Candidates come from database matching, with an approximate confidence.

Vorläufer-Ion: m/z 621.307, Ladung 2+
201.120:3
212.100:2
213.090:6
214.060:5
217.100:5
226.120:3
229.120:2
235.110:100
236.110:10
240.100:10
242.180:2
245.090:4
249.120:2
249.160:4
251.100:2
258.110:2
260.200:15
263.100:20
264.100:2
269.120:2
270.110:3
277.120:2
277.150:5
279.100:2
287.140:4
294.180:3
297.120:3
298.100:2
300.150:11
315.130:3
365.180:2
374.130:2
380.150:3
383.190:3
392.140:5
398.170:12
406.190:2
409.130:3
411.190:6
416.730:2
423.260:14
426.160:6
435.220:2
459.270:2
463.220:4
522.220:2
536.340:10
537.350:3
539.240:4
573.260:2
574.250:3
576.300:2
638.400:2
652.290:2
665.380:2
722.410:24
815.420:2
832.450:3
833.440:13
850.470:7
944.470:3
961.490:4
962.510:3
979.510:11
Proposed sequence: DFEQGELYLK
Confidence in the match: near certain, 99%
PTMs: none
Calculated mass: 1240.5976 Da
Bonds covered: 7 of 9
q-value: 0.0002
Source protein: Serine beta-lactamase-like protein LACTB, mitochondrial (Lactb, D3ZFJ6)
Residues: 289-298
Stretches of unproven order: D1-F2, L9-K10
Marked peaks: 235.110 -> a2, 240.100 -> int. EQ-H2O, 245.090 -> b2-H2O, 258.110 -> int. EQ, 260.200 -> y2, 263.100 -> b2, 277.120 -> int. FE, 297.120 -> int. EQG-H2O, 315.130 -> int. EQG, 374.130 -> b3-H2O, 392.140 -> b3, 416.730 -> y7-H2O 2+, 423.260 -> y3, 463.220 -> int. GELY, 536.340 -> y4, 665.380 -> y5, 722.410 -> y6, 832.450 -> y7-H2O, 833.440 -> y7-NH3, 850.470 -> y7, 961.490 -> y8-H2O, 979.510 -> y8

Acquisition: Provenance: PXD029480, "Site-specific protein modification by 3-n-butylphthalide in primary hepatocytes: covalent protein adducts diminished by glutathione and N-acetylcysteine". Species sampled: Rattus norvegicus. The digest was prepared with trypsin. Instrument for these spectra: Q Exactive HF-X.